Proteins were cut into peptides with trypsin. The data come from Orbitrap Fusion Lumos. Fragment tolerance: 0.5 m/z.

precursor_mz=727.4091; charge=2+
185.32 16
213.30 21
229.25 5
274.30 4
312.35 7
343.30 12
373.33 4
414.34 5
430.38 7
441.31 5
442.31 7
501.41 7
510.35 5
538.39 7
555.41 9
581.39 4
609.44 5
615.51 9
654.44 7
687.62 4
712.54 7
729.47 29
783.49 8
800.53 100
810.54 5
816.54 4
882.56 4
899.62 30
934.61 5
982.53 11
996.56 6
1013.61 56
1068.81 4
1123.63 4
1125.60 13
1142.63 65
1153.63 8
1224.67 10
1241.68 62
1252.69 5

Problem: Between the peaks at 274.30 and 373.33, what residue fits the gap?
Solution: The spacing comes out at 99.03. That corresponds to valine (V), residue mass 99.07.

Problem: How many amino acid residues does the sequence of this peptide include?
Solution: Peptide length = 14 residues.

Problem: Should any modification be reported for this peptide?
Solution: Negative.

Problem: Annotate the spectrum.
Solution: 185.32 a2, 213.30 b2, 274.30 y2, 312.35 b3, 373.33 y3, 430.38 y4, 441.31 b4, 501.41 y5, 538.39 b5-NH3, 555.41 b5, 615.51 y6, 654.44 b6, 712.54 y7-NH3, 729.47 y7, 783.49 y8-NH3, 800.53 y8, 882.56 y9-NH3, 899.62 y9, 1013.61 y10, 1125.60 y11-NH3, 1142.63 y11, 1224.67 y12-NH3, 1241.68 y12

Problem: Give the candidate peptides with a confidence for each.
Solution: VIVENVANNAGVVR
How sure: near certain

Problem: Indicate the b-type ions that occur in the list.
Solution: b2, b3, b4, b5 and b6.

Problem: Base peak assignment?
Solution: m/z 800.53 represents y8, namely the last 8 residues (ANNAGVVR), charge 1+.

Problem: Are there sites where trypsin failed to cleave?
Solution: None present.

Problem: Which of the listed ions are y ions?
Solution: y2, y3, y4, y5, y6, y7, y8, y9, y10, y11 and y12.